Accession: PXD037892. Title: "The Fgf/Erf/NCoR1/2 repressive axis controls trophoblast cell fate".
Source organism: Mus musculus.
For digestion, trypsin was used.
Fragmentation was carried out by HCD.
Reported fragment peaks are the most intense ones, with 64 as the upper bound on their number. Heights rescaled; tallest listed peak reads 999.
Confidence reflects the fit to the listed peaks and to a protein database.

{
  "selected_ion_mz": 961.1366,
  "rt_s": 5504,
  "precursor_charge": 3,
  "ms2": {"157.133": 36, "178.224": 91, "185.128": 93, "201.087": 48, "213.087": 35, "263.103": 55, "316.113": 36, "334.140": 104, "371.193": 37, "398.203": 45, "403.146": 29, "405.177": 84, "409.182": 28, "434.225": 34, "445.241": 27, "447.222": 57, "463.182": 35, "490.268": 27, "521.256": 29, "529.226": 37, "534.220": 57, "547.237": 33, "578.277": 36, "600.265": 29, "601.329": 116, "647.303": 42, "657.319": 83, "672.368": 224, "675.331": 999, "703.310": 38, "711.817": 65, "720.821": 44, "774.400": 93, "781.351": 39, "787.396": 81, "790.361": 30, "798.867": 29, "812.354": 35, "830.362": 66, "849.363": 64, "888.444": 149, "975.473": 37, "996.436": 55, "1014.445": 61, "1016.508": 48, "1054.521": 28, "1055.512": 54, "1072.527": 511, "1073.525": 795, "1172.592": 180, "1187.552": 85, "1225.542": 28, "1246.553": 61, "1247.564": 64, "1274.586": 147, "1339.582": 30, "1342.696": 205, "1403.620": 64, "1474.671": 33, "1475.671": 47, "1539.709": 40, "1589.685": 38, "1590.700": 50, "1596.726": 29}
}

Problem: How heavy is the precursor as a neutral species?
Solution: Using (m/z − 1.00728) × 3, the mass is 2880.388 Da.

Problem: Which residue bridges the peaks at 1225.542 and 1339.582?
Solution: gap=114.040; residue=asparagine (N); residue mass=114.043

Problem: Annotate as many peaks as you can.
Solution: 1073.525 = y10, 672.368 = y6, 1342.696 = y13, 1172.592 = y11, 888.444 = y8, 601.329 = y5, 787.396 = y7, 830.362 = b7, 711.817 = b13-H2O++, 1014.445 = b9, 996.436 = b9-H2O, 1055.512 = y10-H2O, 1016.508 = y9, 201.087 = int AE, 720.821 = b13++, 1539.709 = b14, 812.354 = b7-H2O, 213.087 = b2-H2O, 790.361 = b15-NH3++, 1339.582 = b12, 1596.726 = b15, 798.867 = b15++, 1225.542 = b11

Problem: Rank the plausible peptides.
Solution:
* ETAEQDRPSPNNTVGLVGQTDAPEVTR: secure, 99%
Further peaks fit a co-eluting peptide: IAFDAESDPSNVPGSGTEK (2+, m/z 960.95): 185.128 = b2, 434.225 = y4, 447.222 = b4, 521.256 = y5, 578.277 = y6, 647.303 = b6, 675.331 = y7, 774.400 = y8, 849.363 = b8, 975.473 = y10, 1072.527 = y11, 1187.552 = y12, 1246.553 = b12, 1274.586 = y13, 1403.620 = y14, 1474.671 = y15, 1589.685 = y16